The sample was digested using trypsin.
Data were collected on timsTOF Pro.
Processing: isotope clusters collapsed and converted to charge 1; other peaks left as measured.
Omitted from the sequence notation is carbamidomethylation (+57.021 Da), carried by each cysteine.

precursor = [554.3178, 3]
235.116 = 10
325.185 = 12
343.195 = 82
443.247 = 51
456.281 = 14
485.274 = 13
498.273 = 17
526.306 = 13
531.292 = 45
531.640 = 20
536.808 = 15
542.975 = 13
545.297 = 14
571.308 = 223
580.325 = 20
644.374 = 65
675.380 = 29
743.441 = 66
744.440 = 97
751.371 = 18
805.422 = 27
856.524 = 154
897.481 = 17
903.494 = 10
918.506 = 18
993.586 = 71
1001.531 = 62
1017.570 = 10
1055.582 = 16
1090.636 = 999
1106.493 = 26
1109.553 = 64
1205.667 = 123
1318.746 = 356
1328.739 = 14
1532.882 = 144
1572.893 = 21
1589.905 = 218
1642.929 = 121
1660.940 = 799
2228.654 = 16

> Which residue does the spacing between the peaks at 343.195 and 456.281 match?
The observed gap, 113.086, agrees with the residue mass of leucine or isoleucine (L/I), 113.084.

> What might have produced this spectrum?
AGK(+86.04)LDPHLVLDQLR (very likely)

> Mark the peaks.
mz,ion
1090.636,y9
1660.940,p
1318.746,y11
571.308,b5
1589.905,y13
856.524,y7
1532.882,y12
1205.667,y10
343.195,b3
993.586,y8
743.441,y6
644.374,y5
443.247,internal K(+86.04)LD
531.292,y4
675.380,internal PHLVLD
805.422,b7
918.506,b8
456.281,b4
325.185,b3-H2O
1017.570,b9

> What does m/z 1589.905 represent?
Peak m/z 1589.905 -> y13: the last 13 residues (GKLDPHLVLDQLR), charge 1+.

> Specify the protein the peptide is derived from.
Myosin-10 (Myh10, Q61879), residues 687 to 700 (not unique: other genes encoding it, 1).

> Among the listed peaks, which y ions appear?
y4, y5, y6, y7, y8, y9, y10, y11, y12 and y13.

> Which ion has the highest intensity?
That peak, m/z 1090.636, is y9: the last 9 residues (PHLVLDQLR), charge 1+.